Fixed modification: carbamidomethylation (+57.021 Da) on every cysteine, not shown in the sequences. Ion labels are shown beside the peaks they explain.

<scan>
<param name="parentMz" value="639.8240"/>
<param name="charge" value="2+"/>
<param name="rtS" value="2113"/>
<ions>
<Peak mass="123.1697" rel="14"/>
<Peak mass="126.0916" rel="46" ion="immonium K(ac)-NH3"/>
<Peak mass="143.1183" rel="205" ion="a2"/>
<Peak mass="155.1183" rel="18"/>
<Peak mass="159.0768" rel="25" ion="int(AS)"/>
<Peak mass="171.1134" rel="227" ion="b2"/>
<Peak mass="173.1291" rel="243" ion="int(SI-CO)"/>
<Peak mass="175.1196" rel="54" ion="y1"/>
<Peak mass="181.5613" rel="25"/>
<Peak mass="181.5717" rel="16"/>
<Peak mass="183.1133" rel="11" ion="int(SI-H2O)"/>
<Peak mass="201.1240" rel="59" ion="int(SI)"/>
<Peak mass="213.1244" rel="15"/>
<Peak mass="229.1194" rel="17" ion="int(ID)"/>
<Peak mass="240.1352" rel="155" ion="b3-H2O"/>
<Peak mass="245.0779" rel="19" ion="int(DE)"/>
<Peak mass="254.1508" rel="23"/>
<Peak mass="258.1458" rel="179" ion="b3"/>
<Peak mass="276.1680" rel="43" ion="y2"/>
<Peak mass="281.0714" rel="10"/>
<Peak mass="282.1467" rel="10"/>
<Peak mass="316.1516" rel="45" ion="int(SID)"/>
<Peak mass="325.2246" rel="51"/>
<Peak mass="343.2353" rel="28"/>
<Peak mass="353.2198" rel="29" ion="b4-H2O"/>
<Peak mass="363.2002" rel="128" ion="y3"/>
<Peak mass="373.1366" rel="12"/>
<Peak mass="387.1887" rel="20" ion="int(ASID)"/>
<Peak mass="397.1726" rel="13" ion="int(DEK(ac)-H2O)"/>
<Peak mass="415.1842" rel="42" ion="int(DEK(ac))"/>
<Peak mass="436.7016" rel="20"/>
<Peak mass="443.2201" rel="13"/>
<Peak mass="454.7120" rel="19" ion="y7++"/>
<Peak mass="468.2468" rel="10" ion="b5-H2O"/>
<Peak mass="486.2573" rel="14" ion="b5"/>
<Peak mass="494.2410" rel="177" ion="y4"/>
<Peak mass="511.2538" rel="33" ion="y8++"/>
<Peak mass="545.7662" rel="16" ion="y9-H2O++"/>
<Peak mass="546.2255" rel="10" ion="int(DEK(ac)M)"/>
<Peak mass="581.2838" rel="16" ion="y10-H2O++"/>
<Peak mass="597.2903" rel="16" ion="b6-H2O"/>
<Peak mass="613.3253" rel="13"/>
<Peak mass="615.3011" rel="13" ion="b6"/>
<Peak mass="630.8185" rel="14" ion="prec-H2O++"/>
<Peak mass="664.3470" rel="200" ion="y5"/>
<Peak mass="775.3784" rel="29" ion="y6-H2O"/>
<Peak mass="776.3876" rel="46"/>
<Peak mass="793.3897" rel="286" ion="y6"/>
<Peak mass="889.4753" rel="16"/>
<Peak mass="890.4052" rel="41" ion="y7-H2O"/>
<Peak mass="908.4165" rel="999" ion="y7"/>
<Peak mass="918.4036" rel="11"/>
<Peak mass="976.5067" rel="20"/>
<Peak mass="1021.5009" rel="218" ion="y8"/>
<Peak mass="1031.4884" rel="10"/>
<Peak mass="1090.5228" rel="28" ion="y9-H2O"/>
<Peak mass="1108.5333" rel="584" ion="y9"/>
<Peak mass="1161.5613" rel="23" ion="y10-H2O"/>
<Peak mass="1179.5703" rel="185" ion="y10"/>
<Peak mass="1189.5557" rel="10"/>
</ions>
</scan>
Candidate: VASIDEK(ac)MSTR
Conf.: 99%
Modified residues: acetylation on K7 | Chemical formula: C52H91N15O20S | Explained intensity: 92% | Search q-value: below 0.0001 | Source protein: 5-methyltetrahydropteroyltriglutamate--homocysteine methyltransferase (MET6, P05694) | Position in protein: 409-419 | Taxon: Saccharomyces cerevisiae | Neutral mass: 1277.633 Da | Stretches of unproven order: none

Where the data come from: The biological source of the sample is Saccharomyces cerevisiae. Sample conditions: material: cells; medium: medium lacking leucine and uracil. Protease used: trypsin. Setup: Orbitrap Eclipse, HCD.